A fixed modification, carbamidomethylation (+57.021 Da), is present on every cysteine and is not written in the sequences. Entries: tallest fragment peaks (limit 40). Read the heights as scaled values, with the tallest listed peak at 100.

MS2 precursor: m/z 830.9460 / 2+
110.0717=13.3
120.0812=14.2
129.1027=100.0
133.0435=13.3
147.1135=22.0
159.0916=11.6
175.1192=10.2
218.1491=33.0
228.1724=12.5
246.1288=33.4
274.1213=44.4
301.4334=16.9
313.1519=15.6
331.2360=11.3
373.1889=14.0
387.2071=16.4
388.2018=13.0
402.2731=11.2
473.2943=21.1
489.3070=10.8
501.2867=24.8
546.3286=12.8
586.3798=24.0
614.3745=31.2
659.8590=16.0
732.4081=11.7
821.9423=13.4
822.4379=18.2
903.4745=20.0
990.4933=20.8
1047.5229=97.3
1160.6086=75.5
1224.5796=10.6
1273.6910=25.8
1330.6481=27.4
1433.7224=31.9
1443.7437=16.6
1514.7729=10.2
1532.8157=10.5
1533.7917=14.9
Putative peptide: KVCIIGSGNWGSAIAK
Confidence: confident
Calculated mass: 1659.8767 Da
Precursor mass error: +0.5 ppm
Cleavages seen: 14 of 15
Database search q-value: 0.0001
Protein match: Glycerol-3-phosphate dehydrogenase [NAD(+)] (gpd1c, Q7T3H5)
Species: Danio rerio
Residues whose order the peaks leave open: G8-N9
Peaks accounted for:
mz,ion
129.10,y1-H2O
133.04,immonium C(cam)
147.11,y1
159.09,immonium W
218.15,y2
228.17,b2
246.13,internal CI-CO
274.12,internal CI
331.24,y3
373.19,internal VCI
387.21,internal CII
388.20,b3
402.27,y4
473.29,a4
489.31,y5
501.29,b4
546.33,y6
586.38,a5
614.37,b5
732.41,y7
821.94,prec-H2O²⁺
822.44,prec-NH3²⁺
903.47,y9
990.49,y10
1047.52,y11
1160.61,y12
1273.69,y13
1330.65,b13
1433.72,y14
1443.74,b14
1514.77,b15
1532.82,y15

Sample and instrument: Organism of origin: Danio rerio. Experimental condition: material: gastrointestinal tract. Protease: trypsin. Spectra were acquired by HCD fragmentation; the instrument was Q Exactive HF.